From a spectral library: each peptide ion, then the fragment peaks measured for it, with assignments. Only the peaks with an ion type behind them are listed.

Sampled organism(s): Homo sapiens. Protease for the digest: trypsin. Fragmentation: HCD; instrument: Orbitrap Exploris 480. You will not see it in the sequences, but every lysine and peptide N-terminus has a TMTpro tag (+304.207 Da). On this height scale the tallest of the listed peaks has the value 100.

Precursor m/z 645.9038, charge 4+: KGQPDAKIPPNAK
305.215	83	whole tag
367.230	11	y4^2
415.756	28	y5^2
451.320	70	y1
461.803	16	b3^2
522.357	24	y2
567.843	11	b5^2
584.371	10	b8^3
618.390	10	y3-H2O
636.403	15	y3
716.427	16	y4-NH3
733.454	43	y4
819.513	13	b7^2
830.506	100	y5
922.598	11	b3
1134.682	14	b5
Reliability: 99%

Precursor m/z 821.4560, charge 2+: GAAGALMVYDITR
112.087	11	immonium R-NH3
136.076	37	immonium Y
158.093	17	y1-NH3
175.119	100	y1
259.141	18	y2-NH3
276.167	12	y2
305.215	59	whole tag
362.237	14	b1
389.251	83	y3
433.273	17	b2
561.332	12	b4
632.370	31	b5
745.452	37	b6
876.493	19	b7
Reliability: 99%